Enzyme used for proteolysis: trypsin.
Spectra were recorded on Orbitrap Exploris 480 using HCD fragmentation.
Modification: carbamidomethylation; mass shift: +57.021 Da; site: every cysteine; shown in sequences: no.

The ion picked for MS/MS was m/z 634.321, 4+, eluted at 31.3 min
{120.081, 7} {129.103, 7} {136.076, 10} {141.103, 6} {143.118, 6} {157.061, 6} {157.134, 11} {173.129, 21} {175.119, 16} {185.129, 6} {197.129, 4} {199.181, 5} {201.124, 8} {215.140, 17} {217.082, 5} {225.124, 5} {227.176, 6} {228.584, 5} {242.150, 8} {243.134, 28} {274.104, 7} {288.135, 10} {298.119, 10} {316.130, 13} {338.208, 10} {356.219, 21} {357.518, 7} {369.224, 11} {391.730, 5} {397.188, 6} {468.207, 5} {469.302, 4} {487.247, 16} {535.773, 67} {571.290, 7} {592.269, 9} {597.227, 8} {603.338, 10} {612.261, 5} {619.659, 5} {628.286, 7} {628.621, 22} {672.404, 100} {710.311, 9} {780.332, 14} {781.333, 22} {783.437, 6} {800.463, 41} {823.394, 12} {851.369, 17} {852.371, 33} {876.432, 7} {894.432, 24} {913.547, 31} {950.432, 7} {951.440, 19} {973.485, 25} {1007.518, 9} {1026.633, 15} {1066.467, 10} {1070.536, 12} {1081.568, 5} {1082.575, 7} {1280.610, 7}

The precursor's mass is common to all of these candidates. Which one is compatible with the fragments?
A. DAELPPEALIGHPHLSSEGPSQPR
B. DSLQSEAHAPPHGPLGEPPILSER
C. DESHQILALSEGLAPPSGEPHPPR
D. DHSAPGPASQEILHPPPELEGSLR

C = DESHQILALSEGLAPPSGEPHPPR. Series b and y, matched ions: 3 for A, 1 for B, 16 for C and 1 for D.

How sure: 0.99
Ions assigned:
175.12  y1+
217.08  a2+
242.15  int. GLA
274.10  int. SEG
357.52  y10+++
369.22  y3+
468.21  int. PPSGE
487.25  y9++
535.77  y10++
571.29  y11++
597.23  b5+
603.34  y5+
710.31  b6+
823.39  b7+
876.43  y8+
894.43  b8+
973.49  y9+
1007.52  b9+
1070.54  y10+
1280.61  b12+